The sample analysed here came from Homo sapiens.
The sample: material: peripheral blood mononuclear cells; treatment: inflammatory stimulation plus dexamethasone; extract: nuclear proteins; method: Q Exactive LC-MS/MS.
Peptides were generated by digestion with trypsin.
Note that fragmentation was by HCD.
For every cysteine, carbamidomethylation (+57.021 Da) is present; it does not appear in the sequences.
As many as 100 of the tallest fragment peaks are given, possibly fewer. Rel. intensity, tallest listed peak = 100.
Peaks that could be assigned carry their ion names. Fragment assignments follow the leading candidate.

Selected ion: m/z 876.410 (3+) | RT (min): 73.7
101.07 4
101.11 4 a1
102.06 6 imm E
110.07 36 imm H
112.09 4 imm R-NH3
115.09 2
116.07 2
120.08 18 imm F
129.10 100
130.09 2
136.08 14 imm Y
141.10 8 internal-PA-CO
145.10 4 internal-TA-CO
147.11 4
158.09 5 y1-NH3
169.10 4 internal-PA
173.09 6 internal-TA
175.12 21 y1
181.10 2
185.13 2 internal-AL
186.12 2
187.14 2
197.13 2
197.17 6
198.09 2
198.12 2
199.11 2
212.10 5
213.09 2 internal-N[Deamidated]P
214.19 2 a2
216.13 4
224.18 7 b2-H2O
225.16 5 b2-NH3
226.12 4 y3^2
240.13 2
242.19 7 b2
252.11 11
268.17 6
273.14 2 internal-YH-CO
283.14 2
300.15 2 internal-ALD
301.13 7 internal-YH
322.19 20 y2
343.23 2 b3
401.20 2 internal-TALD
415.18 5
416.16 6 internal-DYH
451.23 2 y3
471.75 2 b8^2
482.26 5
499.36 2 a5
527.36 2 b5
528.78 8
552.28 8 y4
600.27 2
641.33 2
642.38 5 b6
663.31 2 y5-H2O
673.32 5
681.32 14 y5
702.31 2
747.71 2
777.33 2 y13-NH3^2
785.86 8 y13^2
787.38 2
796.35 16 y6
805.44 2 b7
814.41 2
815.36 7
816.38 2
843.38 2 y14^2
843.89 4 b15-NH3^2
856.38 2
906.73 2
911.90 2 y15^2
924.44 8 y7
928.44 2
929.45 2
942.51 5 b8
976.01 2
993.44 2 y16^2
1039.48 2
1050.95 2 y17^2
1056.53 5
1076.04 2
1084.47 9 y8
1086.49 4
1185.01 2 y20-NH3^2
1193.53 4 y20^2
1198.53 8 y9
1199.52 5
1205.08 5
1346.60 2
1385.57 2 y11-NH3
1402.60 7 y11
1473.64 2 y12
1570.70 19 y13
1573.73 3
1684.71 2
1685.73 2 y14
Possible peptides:
1) KLTALDYHN[Deamidated]PAGFNCKDETEFR (confidence 99%)
Modified residues: deamidation on N9
Chemical formula: C115H171N31O38S
Backbone bonds with an ion: 18 of 21
Source protein: RNA transcription, translation and transport factor protein (RTRAF, Q9Y224)
Organism: Homo sapiens
Observed mass: 2626.208 Da
Order not shown by the fragments: K1-L2, A4-L5, G12-F13